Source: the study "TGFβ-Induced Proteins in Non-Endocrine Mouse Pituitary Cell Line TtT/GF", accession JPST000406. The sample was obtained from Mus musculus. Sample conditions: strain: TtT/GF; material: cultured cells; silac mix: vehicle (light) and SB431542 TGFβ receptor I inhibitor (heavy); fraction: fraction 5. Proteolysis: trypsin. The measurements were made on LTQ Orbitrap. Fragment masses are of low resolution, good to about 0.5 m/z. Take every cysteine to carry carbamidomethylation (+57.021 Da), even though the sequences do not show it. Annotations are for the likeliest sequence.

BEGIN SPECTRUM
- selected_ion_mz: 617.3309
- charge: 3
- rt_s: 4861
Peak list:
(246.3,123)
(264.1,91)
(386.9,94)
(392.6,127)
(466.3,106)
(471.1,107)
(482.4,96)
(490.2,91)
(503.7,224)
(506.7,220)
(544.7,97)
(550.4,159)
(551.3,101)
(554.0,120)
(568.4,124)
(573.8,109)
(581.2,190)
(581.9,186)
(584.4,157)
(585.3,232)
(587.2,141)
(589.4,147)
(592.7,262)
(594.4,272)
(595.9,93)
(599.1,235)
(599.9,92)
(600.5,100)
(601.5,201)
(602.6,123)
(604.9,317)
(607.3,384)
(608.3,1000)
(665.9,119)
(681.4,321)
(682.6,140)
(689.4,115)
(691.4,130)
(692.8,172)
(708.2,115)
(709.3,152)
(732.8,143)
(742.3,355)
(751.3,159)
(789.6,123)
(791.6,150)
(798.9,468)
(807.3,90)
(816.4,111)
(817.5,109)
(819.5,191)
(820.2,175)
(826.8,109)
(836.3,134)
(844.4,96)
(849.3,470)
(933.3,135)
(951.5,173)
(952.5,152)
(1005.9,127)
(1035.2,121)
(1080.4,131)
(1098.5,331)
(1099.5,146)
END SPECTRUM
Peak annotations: 466.3 y4; 594.4 y5; 681.4 y6; 844.4 y7; 264.1 b2; 691.4 b6; 503.7 b8(2+); 585.3 b9(2+); 692.8 b11(2+); 742.3 b12(2+); 798.9 b13(2+); 849.3 b14(2+); 490.2 b4-NH3; 682.6 y6 13C
Top candidate: K(+6.02)EENLAEWYSQVITK(+6.02)
Estimated confidence: 0.99
Modifications: a heavy SILAC label on K1 and a heavy SILAC label on K15
Theoretical neutral mass: 1848.9660 Da
Precursor mass error: +2.6 ppm
Intensity explained: 27%
Cleavages seen: 9 of 14
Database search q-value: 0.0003
Protein's organism: Mus musculus
Observed mass: 1848.971 Da